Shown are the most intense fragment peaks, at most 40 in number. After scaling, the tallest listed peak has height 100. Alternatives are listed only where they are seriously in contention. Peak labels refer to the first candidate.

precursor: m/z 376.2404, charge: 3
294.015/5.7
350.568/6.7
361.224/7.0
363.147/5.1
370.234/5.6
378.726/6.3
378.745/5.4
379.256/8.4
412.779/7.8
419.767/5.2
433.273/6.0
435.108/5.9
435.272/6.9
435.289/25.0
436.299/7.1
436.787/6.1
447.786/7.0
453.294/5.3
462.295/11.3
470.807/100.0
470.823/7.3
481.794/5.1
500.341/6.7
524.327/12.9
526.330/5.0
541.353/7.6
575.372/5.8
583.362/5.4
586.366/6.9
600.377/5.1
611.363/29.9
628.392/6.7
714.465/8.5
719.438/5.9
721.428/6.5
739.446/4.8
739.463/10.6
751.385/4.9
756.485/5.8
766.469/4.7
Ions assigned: 541.35 is y(4), 628.39 is y(5), 756.49 is y(6), 378.75 is y(6)^2, 435.29 is y(7)^2, 470.81 is y(8)^2, 586.37 is b(6), 524.33 is y(4)-NH3, 611.36 is y(5)-NH3, 739.46 is y(6)-NH3, 462.30 is y(8)-NH3^2, 370.23 is p-H2O^3
Proposed peptide: SVALKSPRLR
Probability: 99%
Alternative assignments: -
Modified residues: none
Precursor mass error: +1.0 ppm
Cleavages seen: 5 of 9
Protein: Sterol carrier protein 2 (Scp2, P32020)
Residues: 3-12
Species: Mus musculus

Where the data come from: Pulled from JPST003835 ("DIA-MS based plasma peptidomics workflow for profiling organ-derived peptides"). Organism: Mus musculus. Sample conditions: material: liver; extract: endogenous peptide extract. Protease digestion: not performed. Instrument used: timsTOF HT.